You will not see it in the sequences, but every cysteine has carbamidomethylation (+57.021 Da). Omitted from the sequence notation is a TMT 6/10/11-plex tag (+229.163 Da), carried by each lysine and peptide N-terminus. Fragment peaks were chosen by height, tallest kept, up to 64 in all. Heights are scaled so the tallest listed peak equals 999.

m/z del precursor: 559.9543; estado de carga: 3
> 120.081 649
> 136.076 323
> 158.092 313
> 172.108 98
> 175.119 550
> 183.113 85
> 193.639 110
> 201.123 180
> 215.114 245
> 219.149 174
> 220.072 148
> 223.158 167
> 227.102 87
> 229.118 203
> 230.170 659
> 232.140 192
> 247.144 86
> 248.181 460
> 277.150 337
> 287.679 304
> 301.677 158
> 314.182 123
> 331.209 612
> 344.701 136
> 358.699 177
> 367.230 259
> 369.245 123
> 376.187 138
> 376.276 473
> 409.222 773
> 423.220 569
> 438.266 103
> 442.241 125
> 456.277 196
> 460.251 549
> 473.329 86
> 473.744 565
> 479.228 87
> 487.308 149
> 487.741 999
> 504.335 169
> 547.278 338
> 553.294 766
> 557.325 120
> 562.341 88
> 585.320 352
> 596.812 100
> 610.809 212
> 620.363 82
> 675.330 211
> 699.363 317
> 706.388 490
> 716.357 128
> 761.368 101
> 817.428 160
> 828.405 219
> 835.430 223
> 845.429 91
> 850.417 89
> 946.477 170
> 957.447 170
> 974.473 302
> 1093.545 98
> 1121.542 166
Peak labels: 376.276 [y1] | 504.335 [y2] | 367.230 [b1] | 438.266 [b2] | 553.294 [b3] | 277.150 [b3^2+] | 716.357 [b4] | 487.308 [y2-NH3] | 136.076 [immonium Y] | 230.170 [cleaved tag]
Sequences that fit:
1) HADYLDDDQK, firm, 99%
Modified residues: only the fixed ones; Theoretical neutral mass: 1676.8412 Da; Backbone bonds with an ion: 6 of 9; Protein: Unconventional myosin-Va (Myo5a, Q9QYF3); Observed mass: 1676.841 Da
Apparently also in the isolation window: RSENEEFVEVGR, 3+, precursor 560.62. Ions: 175.119 [y1] | 232.140 [y2] | 331.209 [y3] | 460.251 [y4] | 706.388 [y6] | 835.430 [y7] | 845.429 [b5] | 974.473 [b6] | 1121.542 [b7]

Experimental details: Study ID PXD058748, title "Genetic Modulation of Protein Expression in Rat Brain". Species sampled: Rattus norvegicus. Experimental condition: material: whole brain. Protein digestion was performed with trypsin. Instrument used: Orbitrap Fusion. Fragmentation used: HCD.